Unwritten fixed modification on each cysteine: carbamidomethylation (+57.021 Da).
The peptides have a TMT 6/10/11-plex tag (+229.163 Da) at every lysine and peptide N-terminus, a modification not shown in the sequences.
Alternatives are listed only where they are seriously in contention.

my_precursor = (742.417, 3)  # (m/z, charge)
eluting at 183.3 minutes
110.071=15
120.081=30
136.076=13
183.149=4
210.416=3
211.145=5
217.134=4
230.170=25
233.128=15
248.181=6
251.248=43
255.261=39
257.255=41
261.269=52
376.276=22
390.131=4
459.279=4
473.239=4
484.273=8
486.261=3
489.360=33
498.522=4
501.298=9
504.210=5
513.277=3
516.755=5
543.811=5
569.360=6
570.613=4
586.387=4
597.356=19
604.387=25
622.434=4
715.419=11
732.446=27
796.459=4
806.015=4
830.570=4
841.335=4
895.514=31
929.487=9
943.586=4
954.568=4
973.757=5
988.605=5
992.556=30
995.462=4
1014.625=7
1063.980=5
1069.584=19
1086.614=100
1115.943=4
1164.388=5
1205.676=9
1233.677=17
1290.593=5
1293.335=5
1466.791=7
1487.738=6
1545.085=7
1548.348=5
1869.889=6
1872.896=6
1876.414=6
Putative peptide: DRIPLFDFPYQDLK (confidence 0.99)
Elemental formula: C100[13C]8H163N21[15N]2O27
Calculated monoisotopic mass: 2224.2298 Da
Share of listed intensity explained: 54%
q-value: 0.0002
Residues the ladder does not order: D1-R2, I3-D7
Explained peaks: 1086.614 b7+, 489.360 y2+, 895.514 y5+, 120.081 imm F, 992.556 y6+, 732.446 y4+, 230.170 tag ion, 604.387 y3+, 376.276 y1+, 1069.584 b7-NH3+, 597.356 b3-NH3+, 1233.677 b8+, 136.076 imm Y, 715.419 y4-NH3+, 501.298 b2+, 484.273 b2-NH3+, 504.210 int PYQD, 211.145 int IP, 543.811 b7++, 954.568 b6-NH3+, 473.239 int PLFD, 183.149 int IP-CO, 586.387 a3+

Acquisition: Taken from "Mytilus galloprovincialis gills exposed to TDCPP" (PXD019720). Species: Mytilus galloprovincialis. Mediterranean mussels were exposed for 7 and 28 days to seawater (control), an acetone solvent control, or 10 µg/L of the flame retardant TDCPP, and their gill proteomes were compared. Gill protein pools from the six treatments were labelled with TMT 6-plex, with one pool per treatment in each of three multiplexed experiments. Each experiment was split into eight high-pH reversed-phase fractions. Conditions of this sample: run type: fraction series; material: gills; mixed conditions: control, solvent control (acetone) and TDCPP 10 µg/L at 7 and 28 days; extract: high pH reversed-phase peptide fraction; fraction: fraction 6. Digestion protease: trypsin. Acquisition was done on LTQ Orbitrap Elite.